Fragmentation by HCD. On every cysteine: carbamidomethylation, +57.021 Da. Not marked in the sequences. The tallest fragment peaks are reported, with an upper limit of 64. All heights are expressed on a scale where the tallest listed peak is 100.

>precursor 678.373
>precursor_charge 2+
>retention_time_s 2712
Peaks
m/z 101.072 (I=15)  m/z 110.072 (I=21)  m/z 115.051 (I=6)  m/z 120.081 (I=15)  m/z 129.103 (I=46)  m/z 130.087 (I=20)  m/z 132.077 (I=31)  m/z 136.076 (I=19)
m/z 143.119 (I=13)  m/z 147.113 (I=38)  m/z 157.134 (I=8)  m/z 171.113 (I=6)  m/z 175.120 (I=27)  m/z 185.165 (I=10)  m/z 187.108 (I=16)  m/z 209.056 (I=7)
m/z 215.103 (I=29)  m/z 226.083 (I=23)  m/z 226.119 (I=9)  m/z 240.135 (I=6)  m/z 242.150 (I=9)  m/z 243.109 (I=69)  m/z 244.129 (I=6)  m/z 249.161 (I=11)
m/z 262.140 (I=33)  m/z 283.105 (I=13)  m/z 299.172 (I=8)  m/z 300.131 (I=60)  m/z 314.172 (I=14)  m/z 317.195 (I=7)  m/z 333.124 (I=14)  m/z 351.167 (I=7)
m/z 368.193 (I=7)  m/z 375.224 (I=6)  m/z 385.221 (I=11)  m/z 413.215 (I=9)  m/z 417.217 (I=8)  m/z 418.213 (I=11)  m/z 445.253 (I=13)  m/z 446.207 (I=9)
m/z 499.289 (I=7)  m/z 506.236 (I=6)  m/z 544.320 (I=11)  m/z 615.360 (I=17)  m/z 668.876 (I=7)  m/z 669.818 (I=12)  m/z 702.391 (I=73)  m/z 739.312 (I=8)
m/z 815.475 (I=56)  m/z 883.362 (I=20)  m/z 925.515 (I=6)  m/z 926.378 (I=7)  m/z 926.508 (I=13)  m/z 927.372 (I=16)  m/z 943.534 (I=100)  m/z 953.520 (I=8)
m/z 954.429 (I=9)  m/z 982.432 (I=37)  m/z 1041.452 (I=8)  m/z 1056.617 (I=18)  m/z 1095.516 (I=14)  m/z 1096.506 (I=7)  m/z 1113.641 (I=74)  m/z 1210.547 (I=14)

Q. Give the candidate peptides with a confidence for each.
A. NQGIQLSAVQAAR [99%]

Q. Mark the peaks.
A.
943.534  y9
1113.641  y11
702.391  y7
243.109  b2
300.131  b3
815.475  y8
175.120  y1
226.083  b2-NH3
1056.617  y10
615.360  y6
101.072  imm Q
283.105  b3-NH3
926.508  y9-NH3
445.253  y4
143.119  internal GI-CO
544.320  y5
385.221  a4
413.215  b4
242.150  internal IQ
299.172  internal QGI
317.195  y3
171.113  internal GI
925.515  y9-H2O